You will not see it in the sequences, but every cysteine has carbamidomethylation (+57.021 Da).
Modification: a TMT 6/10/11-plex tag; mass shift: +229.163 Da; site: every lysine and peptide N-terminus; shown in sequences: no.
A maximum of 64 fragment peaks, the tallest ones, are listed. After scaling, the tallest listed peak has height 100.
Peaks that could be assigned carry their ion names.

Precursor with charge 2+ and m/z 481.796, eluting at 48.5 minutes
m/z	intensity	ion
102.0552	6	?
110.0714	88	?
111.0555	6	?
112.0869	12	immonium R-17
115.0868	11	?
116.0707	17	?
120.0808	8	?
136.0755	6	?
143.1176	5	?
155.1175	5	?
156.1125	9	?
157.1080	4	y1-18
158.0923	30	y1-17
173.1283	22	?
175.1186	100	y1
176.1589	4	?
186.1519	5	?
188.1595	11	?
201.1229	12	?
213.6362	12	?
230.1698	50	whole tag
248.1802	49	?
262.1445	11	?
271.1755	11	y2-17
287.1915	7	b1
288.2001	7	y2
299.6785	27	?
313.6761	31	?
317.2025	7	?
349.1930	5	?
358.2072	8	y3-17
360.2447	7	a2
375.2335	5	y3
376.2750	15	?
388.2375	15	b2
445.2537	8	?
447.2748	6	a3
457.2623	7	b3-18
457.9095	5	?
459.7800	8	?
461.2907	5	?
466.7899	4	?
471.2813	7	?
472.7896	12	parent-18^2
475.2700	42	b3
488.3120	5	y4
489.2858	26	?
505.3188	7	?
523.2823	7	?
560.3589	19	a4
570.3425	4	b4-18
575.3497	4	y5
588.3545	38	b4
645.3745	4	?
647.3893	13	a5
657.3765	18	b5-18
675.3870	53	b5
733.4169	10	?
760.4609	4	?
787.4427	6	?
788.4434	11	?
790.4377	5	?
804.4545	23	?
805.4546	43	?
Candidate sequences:
* GTSLSIR: 0.99
Modifications: only the fixed ones
Chemical formula: C38[13C]4H76N11[15N]O13
Theoretical neutral mass: 961.5759 Da
Matched intensity: 46%
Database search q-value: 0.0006
Organism: Bos taurus
Measured neutral mass: 961.577 Da
Residues the ladder does not order: none

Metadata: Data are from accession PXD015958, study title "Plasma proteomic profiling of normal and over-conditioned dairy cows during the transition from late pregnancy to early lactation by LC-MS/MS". The sample under study is from Bos taurus. Protease for the digest: trypsin. Spectra were acquired on Q Exactive Plus.